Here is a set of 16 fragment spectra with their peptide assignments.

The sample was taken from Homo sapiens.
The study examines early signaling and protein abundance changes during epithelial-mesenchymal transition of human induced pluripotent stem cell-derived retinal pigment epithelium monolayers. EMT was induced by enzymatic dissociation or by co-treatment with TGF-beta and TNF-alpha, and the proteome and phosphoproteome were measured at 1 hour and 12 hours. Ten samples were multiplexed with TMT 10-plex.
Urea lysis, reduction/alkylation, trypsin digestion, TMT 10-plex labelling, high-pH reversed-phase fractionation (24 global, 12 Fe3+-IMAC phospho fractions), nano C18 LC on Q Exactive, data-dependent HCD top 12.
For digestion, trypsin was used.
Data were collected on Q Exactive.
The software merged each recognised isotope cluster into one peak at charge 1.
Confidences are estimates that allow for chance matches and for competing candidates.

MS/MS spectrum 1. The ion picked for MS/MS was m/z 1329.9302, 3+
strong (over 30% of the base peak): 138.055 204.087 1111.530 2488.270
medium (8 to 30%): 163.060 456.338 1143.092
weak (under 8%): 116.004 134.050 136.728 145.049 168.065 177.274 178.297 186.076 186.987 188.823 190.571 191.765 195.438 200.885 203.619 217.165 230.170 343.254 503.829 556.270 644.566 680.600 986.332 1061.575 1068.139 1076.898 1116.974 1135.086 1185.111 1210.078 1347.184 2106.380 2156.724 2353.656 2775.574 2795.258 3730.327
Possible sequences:
1. [+229.1629]-LIGN[+1702.5813]ESFALPYWNFATGR | fairly high, 90%
Protein: L-dopachrome tautomerase (DCT, P40126) | Observed mass: 3986.769 Da
Annotation:
  1111.530 y(9)
  556.270 y(9)++
  343.254 b(1)
  456.338 b(2)
  1061.575 b(8)
  138.055 HexNAc fragment
  168.065 HexNAc-2H2O
  186.076 HexNAc-H2O
  204.087 HexNAc
  1143.092 Y0++
  2488.270 Y1
  230.170 whole tag

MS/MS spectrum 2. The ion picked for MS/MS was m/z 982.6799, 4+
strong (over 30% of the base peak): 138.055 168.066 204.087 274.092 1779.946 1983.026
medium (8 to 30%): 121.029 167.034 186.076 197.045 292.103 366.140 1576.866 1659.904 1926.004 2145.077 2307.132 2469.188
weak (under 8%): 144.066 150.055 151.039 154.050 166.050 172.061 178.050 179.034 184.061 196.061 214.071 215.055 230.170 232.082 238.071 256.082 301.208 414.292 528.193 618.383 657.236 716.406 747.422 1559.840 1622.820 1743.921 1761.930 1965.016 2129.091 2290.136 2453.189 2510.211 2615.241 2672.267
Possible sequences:
1. [+229.1629]-ALGFEN[+2350.8304]ATQALGR | fairly high, 90%
Protein: Galectin-3-binding protein (LGALS3BP, Q08380) | Observed mass: 3926.690 Da
Annotation:
  716.406 y(7)
  301.208 b(1)
  414.292 b(2)
  618.383 b(4)
  747.422 b(5)
  138.055 HexNAc fragment
  144.066 HexNAc fragment
  168.066 HexNAc-2H2O
  186.076 HexNAc-H2O
  204.087 HexNAc
  274.092 NeuAc-H2O
  292.103 NeuAc
  366.140 HexHexNAc
  528.193 Hex2HexNAc
  657.236 HexHexNAcNeuAc
  1576.866 Y0
  1779.946 Y1
  1926.004 Y1+Fuc
  1983.026 Y2
  2129.091 Y2+Fuc
  2145.077 Y3
  2307.132 Y4
  2469.188 Y5
  230.170 whole tag

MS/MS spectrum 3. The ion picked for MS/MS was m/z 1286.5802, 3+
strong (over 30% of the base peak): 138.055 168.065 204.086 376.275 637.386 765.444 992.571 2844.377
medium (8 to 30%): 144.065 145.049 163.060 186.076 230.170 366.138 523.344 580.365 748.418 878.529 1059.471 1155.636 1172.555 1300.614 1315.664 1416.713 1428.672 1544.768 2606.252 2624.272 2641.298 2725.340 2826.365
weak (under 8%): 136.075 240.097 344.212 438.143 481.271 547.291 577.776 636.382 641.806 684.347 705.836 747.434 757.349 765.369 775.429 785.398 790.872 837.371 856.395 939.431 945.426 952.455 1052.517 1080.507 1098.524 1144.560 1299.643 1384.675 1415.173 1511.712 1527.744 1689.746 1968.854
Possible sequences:
1. [+229.1629]-N[+1216.4229]HTC[+57.0215]NLQQTC[+57.0215]YNLQGGFK[+229.1629] | fairly high, 90%
Protein: Fibulin-5 (FBLN5, Q9UBX5) | Observed mass: 3856.719 Da
Annotation:
  376.275 y(1)
  523.344 y(2)
  580.365 y(3)
  637.386 y(4)
  765.444 y(5)
  878.529 y(6)
  992.571 y(7)
  1155.636 y(8)
  1315.664 y(9)
  1416.713 y(10)
  1544.768 y(11)
  344.212 b(1)
  481.271 b(2)
  856.395 b(5)
  748.418 y(5)-NH3
  1527.744 y(11)-NH3
  952.455 b(6)-NH3
  1080.507 b(7)-NH3
  138.055 HexNAc fragment
  144.065 HexNAc fragment
  168.065 HexNAc-2H2O
  186.076 HexNAc-H2O
  204.086 HexNAc
  366.138 HexHexNAc
  2641.298 Y0
  2844.377 Y1
  438.143 internal-C[+57.0215]YN
  136.075 Y immonium
  230.170 whole tag

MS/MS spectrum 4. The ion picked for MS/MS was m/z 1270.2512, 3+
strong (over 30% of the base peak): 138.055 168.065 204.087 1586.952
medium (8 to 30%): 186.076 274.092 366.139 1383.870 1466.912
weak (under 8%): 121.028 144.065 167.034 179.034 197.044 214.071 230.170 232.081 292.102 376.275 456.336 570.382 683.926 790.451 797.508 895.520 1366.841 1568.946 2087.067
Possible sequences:
1. [+229.1629]-LLNINPNK[+229.1629], glycosylated (about 2425 Da of glycan, composition uncertain) | fairly high, 90%
Observed mass: 3807.732 Da
Annotation:
  376.275 y(1)
  456.336 b(2)
  570.382 b(3)
  797.508 b(5)
  138.055 HexNAc fragment
  144.065 HexNAc fragment
  168.065 HexNAc-2H2O
  186.076 HexNAc-H2O
  204.087 HexNAc
  274.092 NeuAc-H2O
  292.102 NeuAc
  366.139 HexHexNAc
  895.520 Y2++
  1383.870 Y0
  1586.952 Y1
  230.170 whole tag

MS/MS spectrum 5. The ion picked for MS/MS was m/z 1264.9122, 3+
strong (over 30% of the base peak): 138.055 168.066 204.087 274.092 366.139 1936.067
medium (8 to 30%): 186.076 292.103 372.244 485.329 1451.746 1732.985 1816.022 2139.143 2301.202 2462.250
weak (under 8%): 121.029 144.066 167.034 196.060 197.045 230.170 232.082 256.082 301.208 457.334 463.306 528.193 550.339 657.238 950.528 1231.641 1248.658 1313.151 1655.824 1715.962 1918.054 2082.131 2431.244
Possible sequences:
1. [+229.1629]-AAIPSALDTN[+2059.7349]SSK[+229.1629] | fairly high, 90%
Protein: Galectin-3-binding protein (LGALS3BP, Q08380) | Observed mass: 3791.715 Da
Annotation:
  463.306 y(2)
  550.339 y(3)
  1248.658 y(10)
  301.208 b(1)
  372.244 b(2)
  485.329 b(3)
  1231.641 y(10)-NH3
  457.334 a(3)
  138.055 HexNAc fragment
  144.066 HexNAc fragment
  168.066 HexNAc-2H2O
  186.076 HexNAc-H2O
  204.087 HexNAc
  274.092 NeuAc-H2O
  292.103 NeuAc
  366.139 HexHexNAc
  528.193 Hex2HexNAc
  657.238 HexHexNAcNeuAc
  1313.151 Y5++
  1732.985 Y0
  1936.067 Y1
  2082.131 Y1+Fuc
  2139.143 Y2
  2301.202 Y3
  230.170 whole tag

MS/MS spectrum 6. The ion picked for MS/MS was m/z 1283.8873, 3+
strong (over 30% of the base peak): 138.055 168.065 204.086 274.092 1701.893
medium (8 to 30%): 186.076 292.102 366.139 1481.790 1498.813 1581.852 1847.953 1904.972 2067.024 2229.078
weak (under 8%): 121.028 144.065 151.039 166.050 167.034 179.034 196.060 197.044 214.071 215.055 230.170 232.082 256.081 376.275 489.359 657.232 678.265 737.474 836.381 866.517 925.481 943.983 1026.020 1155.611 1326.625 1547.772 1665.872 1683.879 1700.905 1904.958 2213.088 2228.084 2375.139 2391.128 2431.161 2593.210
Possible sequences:
1. [+229.1629]-N[+2350.8304]SSDETFLK[+229.1629] | fairly high, 90%
Protein: Transmembrane glycoprotein NMB (GPNMB, Q14956) | Observed mass: 3848.640 Da
Annotation:
  376.275 y(1)
  489.359 y(2)
  737.474 y(4)
  866.517 y(5)
  1155.611 y(8)
  138.055 HexNAc fragment
  144.065 HexNAc fragment
  168.065 HexNAc-2H2O
  186.076 HexNAc-H2O
  204.086 HexNAc
  274.092 NeuAc-H2O
  292.102 NeuAc
  366.139 HexHexNAc
  657.232 HexHexNAcNeuAc
  1026.020 Y2+Fuc++
  1498.813 Y0
  1701.893 Y1
  1847.953 Y1+Fuc
  1904.972 Y2
  2067.024 Y3
  2229.078 Y4
  2391.128 Y5
  230.170 whole tag

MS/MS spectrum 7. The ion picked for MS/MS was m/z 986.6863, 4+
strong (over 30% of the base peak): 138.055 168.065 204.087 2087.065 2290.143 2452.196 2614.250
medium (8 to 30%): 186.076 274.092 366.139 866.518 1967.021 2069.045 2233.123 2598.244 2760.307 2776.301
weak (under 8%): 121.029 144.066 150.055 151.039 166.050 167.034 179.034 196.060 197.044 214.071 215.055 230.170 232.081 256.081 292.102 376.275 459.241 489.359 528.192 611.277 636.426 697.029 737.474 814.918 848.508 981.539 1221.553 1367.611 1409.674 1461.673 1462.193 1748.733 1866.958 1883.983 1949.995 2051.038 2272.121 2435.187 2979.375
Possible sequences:
1. [+229.1629]-NDRN[+2059.7349]SSDETFLK[+229.1629] | fairly high, 90%
Protein: Transmembrane glycoprotein NMB (GPNMB, Q14956) | Observed mass: 3942.716 Da
Annotation:
  376.275 y(1)
  489.359 y(2)
  636.426 y(3)
  737.474 y(4)
  866.518 y(5)
  981.539 y(6)
  459.241 b(2)
  848.508 y(5)-H2O
  138.055 HexNAc fragment
  144.066 HexNAc fragment
  168.065 HexNAc-2H2O
  186.076 HexNAc-H2O
  204.087 HexNAc
  274.092 NeuAc-H2O
  292.102 NeuAc
  366.139 HexHexNAc
  528.192 Hex2HexNAc
  1883.983 Y0
  2087.065 Y1
  2233.123 Y1+Fuc
  2290.143 Y2
  2452.196 Y3
  2614.250 Y4
  2776.301 Y5
  230.170 whole tag

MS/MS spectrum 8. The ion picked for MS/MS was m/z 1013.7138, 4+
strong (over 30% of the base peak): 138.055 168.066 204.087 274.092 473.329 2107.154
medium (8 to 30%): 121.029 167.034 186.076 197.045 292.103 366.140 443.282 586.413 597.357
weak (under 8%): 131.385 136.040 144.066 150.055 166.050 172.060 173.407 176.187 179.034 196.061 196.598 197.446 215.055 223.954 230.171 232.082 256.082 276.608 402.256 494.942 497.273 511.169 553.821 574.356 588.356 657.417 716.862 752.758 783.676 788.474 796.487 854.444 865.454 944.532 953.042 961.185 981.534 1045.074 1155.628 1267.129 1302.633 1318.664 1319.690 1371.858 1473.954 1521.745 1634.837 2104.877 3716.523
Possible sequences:
1. [+229.1629]-ATVSINDSVSDLPK[+229.1629] with an N-glycan of about 2148 Da, composition not settled | fairly high, 90%
Observed mass: 4050.826 Da
Annotation:
  473.329 y(2)
  586.413 y(3)
  788.474 y(5)
  402.256 b(2)
  588.356 b(4)
  1318.664 b(11)
  138.055 HexNAc fragment
  144.066 HexNAc fragment
  168.066 HexNAc-2H2O
  186.076 HexNAc-H2O
  204.087 HexNAc
  274.092 NeuAc-H2O
  292.103 NeuAc
  366.140 HexHexNAc
  1155.628 Y2++
  2107.154 Y1
  230.171 whole tag

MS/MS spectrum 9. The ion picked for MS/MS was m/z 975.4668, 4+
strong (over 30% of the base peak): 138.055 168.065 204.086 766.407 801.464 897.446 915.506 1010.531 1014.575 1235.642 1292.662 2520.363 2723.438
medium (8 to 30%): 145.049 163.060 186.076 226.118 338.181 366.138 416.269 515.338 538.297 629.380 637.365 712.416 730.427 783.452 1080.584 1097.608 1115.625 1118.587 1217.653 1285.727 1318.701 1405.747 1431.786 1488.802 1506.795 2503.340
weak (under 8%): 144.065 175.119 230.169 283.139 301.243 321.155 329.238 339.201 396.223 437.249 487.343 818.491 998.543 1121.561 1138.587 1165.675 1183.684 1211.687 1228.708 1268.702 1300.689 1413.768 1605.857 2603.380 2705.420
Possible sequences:
1. [+229.1629]-VSVNTAN[+1378.4757]VTLGPQLMEVTVYR | fairly high, 90%
Protein: Transmembrane glycoprotein NMB (GPNMB, Q14956) | Observed mass: 3897.838 Da
Annotation:
  175.119 y(1)
  338.181 y(2)
  437.249 y(3)
  538.297 y(4)
  637.365 y(5)
  766.407 y(6)
  897.446 y(7)
  1010.531 y(8)
  1138.587 y(9)
  1235.642 y(10)
  1292.662 y(11)
  1405.747 y(12)
  1506.795 y(13)
  1605.857 y(14)
  329.238 b(1)
  416.269 b(2)
  515.338 b(3)
  629.380 b(4)
  730.427 b(5)
  801.464 b(6)
  915.506 b(7)
  1014.575 b(8)
  1115.625 b(9)
  1228.708 b(10)
  1285.727 b(11)
  321.155 y(2)-NH3
  1121.561 y(9)-NH3
  712.416 b(5)-H2O
  783.452 b(6)-H2O
  1097.608 b(9)-H2O
  1211.687 b(10)-NH3
  1268.702 b(11)-NH3
  301.243 a(1)
  487.343 a(3)
  138.055 HexNAc fragment
  144.065 HexNAc fragment
  168.065 HexNAc-2H2O
  186.076 HexNAc-H2O
  204.086 HexNAc
  366.138 HexHexNAc
  2520.363 Y0
  2723.438 Y1
  226.118 internal-PQ
  283.139 internal-GPQ
  339.201 internal-PQL
  396.223 internal-LGPQ
  230.169 whole tag

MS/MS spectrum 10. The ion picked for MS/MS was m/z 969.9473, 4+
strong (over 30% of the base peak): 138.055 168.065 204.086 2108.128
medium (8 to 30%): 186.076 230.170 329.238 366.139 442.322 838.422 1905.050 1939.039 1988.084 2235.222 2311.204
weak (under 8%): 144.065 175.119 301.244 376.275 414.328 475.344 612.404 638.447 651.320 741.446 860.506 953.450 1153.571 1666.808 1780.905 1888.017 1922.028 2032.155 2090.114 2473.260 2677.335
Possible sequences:
1. [+229.1629]-VLPVNVTDYC[+57.0215]QLVR, glycosylated (about 1972 Da of glycan, composition uncertain) | fairly high, 90%
Observed mass: 3875.760 Da
Annotation:
  175.119 y(1)
  838.422 y(6)
  953.450 y(7)
  1153.571 y(9)
  329.238 b(1)
  442.322 b(2)
  638.447 b(4)
  301.244 a(1)
  414.328 a(2)
  138.055 HexNAc fragment
  144.065 HexNAc fragment
  168.065 HexNAc-2H2O
  186.076 HexNAc-H2O
  204.086 HexNAc
  366.139 HexHexNAc
  1905.050 Y0
  2108.128 Y1
  2311.204 Y2
  2473.260 Y3
  230.170 whole tag

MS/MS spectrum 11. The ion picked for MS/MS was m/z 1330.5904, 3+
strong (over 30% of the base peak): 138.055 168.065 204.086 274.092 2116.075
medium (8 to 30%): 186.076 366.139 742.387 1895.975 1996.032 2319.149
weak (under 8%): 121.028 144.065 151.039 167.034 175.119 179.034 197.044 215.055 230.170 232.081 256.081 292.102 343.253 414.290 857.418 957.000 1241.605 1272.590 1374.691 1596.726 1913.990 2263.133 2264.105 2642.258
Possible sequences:
1. [+229.1629]-LAN[+2075.7299]LTQGEDQYYLR selected as M+1 | fairly high, 90%
Protein: Clusterin (CLU, P10909) | Observed mass: 3988.749 Da (M+1 peak)
Annotation:
  175.119 y(1)
  742.387 y(5)
  857.418 y(6)
  1272.590 y(10)
  343.253 b(1)
  414.290 b(2)
  138.055 HexNAc fragment
  144.065 HexNAc fragment
  168.065 HexNAc-2H2O
  186.076 HexNAc-H2O
  204.086 HexNAc
  274.092 NeuAc-H2O
  292.102 NeuAc
  366.139 HexHexNAc
  957.000 Y0++
  2116.075 Y1
  2319.149 Y2
  230.170 whole tag

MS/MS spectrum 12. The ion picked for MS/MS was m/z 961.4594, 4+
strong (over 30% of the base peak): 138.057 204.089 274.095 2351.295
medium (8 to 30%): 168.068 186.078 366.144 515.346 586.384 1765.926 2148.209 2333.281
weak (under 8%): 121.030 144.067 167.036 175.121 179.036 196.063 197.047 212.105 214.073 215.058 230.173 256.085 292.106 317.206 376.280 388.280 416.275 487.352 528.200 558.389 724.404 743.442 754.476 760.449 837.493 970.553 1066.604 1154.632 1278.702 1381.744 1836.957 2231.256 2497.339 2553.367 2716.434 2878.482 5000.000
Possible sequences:
1. [+229.1629]-SVVAPATDGGLN[+1694.6027]LTSTFLR | fairly high, 90%
Protein: Prostaglandin-H2 D-isomerase (PTGDS, P41222) | Observed mass: 3841.808 Da
Annotation:
  175.121 y(1)
  724.404 y(6)
  837.493 y(7)
  317.206 b(1)
  416.275 b(2)
  515.346 b(3)
  586.384 b(4)
  754.476 b(6)
  970.553 b(8)
  388.280 a(2)
  487.352 a(3)
  558.389 a(4)
  138.057 HexNAc fragment
  144.067 HexNAc fragment
  168.068 HexNAc-2H2O
  186.078 HexNAc-H2O
  204.089 HexNAc
  274.095 NeuAc-H2O
  292.106 NeuAc
  366.144 HexHexNAc
  528.200 Hex2HexNAc
  2148.209 Y0
  2351.295 Y1
  2497.339 Y1+Fuc
  2716.434 Y3
  2878.482 Y4
  230.173 whole tag

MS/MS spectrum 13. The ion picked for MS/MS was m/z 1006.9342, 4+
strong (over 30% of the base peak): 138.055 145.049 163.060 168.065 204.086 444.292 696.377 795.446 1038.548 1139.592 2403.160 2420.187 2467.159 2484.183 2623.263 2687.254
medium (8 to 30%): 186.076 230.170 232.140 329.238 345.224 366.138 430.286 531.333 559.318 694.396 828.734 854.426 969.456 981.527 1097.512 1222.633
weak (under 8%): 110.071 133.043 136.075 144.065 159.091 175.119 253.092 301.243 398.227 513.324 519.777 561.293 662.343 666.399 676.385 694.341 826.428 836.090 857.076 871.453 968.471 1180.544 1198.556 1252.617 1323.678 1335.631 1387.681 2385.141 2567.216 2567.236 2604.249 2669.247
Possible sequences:
1. [+229.1629]-VTTYC[+57.0215]N[+1540.5285]ETM[+15.9949]TGWVHDVLGR | fairly high, 90%
Protein: Dipeptidyl peptidase 1 (CTSC, P53634) | Observed mass: 4023.708 Da
Annotation:
  175.119 y(1)
  232.140 y(2)
  345.224 y(3)
  444.292 y(4)
  559.318 y(5)
  696.377 y(6)
  795.446 y(7)
  398.227 y(7)++
  981.527 y(8)
  1038.548 y(9)
  519.777 y(9)++
  1139.592 y(10)
  1387.681 y(12)
  694.341 y(12)++
  329.238 b(1)
  430.286 b(2)
  531.333 b(3)
  694.396 b(4)
  854.426 b(5)
  968.471 b(6)
  1097.512 b(7)
  1198.556 b(8)
  561.293 y(10)-H2O++
  1222.633 y(11)-CH4SO
  1323.678 y(12)-CH4SO
  662.343 y(12)-CH4SO++
  513.324 b(3)-H2O
  676.385 b(4)-H2O
  1180.544 b(8)-H2O
  301.243 a(1)
  666.399 a(4)
  826.428 a(5)
  138.055 HexNAc fragment
  144.065 HexNAc fragment
  168.065 HexNAc-2H2O
  186.076 HexNAc-H2O
  204.086 HexNAc
  366.138 HexHexNAc
  828.734 Y0+++
  2484.183 Y0
  2687.254 Y1
  253.092 internal-HD
  110.071 H immonium
  133.043 C(cam) immonium
  136.075 Y immonium
  159.091 W immonium
  230.170 whole tag

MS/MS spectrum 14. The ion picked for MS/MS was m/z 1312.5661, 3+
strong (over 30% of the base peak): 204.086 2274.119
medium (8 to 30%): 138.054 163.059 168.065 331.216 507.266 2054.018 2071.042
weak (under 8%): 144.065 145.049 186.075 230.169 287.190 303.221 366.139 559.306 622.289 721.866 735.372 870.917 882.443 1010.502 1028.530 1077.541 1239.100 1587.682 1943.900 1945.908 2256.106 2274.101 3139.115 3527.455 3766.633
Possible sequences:
1. [+229.1629]-TPMTN[+1864.6342]SSIQFLDNAFR | fairly high, 90%
Protein: N-acetylglucosamine-6-sulfatase (GNS, P15586) | Observed mass: 3934.676 Da
Annotation:
  507.266 y(4)
  622.289 y(5)
  735.372 y(6)
  882.443 y(7)
  1010.502 y(8)
  870.917 y(15)++
  331.216 b(1)
  559.306 b(3)
  303.221 a(1)
  138.054 HexNAc fragment
  144.065 HexNAc fragment
  168.065 HexNAc-2H2O
  186.075 HexNAc-H2O
  204.086 HexNAc
  366.139 HexHexNAc
  1239.100 Y2++
  2071.042 Y0
  2274.119 Y1
  230.169 whole tag

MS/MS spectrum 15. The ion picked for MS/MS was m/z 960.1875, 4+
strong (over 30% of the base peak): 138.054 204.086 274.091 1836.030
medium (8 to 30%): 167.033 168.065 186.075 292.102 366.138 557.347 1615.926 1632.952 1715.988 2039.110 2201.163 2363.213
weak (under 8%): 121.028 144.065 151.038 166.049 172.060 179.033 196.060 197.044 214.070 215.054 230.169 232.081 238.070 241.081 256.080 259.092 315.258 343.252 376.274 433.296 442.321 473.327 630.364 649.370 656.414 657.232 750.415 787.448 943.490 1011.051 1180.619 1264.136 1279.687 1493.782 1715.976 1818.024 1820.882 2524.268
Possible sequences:
1. [+229.1629]-IVDVN[+2204.7724]LTSEGK[+229.1629] | fairly high, 90%
Protein: Transmembrane 9 superfamily member 3 (TM9SF3, Q9HD45) | Observed mass: 3836.721 Da
Annotation:
  376.274 y(1)
  433.296 y(2)
  649.370 y(4)
  750.415 y(5)
  343.252 b(1)
  442.321 b(2)
  557.347 b(3)
  656.414 b(4)
  315.258 a(1)
  138.054 HexNAc fragment
  144.065 HexNAc fragment
  168.065 HexNAc-2H2O
  186.075 HexNAc-H2O
  204.086 HexNAc
  274.091 NeuAc-H2O
  292.102 NeuAc
  366.138 HexHexNAc
  657.232 HexHexNAcNeuAc
  1632.952 Y0
  1836.030 Y1
  2039.110 Y2
  2201.163 Y3
  2363.213 Y4
  230.169 whole tag

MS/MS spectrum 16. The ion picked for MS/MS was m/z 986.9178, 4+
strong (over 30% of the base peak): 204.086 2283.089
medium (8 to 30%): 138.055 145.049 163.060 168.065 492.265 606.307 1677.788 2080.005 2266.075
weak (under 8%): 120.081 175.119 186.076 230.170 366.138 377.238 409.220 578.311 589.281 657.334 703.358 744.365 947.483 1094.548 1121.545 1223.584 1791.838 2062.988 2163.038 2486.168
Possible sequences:
1. [+229.1629]-FDNPPFFQN[+1864.6342]STFSFR | fairly high, 90%
Protein: L-dopachrome tautomerase (DCT, P40126) | Observed mass: 3943.642 Da
Annotation:
  175.119 y(1)
  409.220 y(3)
  657.334 y(5)
  744.365 y(6)
  377.238 b(1)
  492.265 b(2)
  606.307 b(3)
  703.358 b(4)
  947.483 b(6)
  1094.548 b(7)
  589.281 b(3)-NH3
  578.311 a(3)
  138.055 HexNAc fragment
  168.065 HexNAc-2H2O
  186.076 HexNAc-H2O
  204.086 HexNAc
  366.138 HexHexNAc
  2080.005 Y0
  2283.089 Y1
  2486.168 Y2
  120.081 F immonium
  230.170 whole tag